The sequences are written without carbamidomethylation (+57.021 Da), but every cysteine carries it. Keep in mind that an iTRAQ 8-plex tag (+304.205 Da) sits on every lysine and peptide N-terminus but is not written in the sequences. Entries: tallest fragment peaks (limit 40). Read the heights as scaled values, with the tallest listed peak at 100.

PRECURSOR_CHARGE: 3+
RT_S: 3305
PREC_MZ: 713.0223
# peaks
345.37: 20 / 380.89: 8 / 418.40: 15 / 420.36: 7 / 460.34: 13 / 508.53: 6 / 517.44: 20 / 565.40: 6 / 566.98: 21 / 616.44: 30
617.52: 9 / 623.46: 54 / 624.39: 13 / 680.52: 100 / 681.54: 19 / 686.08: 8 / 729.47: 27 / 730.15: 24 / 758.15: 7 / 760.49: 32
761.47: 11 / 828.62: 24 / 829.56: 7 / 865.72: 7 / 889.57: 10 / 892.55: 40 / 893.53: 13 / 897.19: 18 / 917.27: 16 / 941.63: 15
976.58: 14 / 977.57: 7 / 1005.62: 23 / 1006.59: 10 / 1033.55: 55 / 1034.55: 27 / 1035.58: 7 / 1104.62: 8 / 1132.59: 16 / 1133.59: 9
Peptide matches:
* IM(ox)DPN(deam)IVGSEHYDVAR (prob. 95%)
Formula: C85[13C]7H145N24[15N]O31S | Calculated mass: 2136.0464 Da | Intensity explained: 78% | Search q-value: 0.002 | Neutral mass: 2136.045 Da | Order not shown by the fragments: P4-N5, V14-R16
What each peak is: 345.37: y3 | 380.89: y6^2 | 418.40: b1 | 460.34: y4 | 508.53: y9-H2O^2 | 517.44: y9^2 | 565.40: b2 | 566.98: y10^2 | 623.46: y5 | 624.39: y5 13C | 680.52: b3 or b10-H2O^2 | 729.47: y13^2 | 758.15: b11^2 | 760.49: y6 | 761.47: y6 13C | 889.57: y7 | 892.55: b5 | 893.53: b5 13C | 897.19: b13^2 | 976.58: y8 | 977.57: y8 13C | 1005.62: b6 | 1006.59: b6 13C | 1033.55: y9 | 1034.55: y9 13C | 1104.62: b7 | 1132.59: y10 | 1133.59: y10 13C

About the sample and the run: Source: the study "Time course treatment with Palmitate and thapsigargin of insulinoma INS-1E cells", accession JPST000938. organism=Rattus rattus. Recorded for this sample: material: INS-1E insulinoma cells; strain: INS-1E. Enzymatic digestion was performed using trypsin. Instrument: LTQ Orbitrap Velos, CID. Fragment tolerance: 0.5 m/z.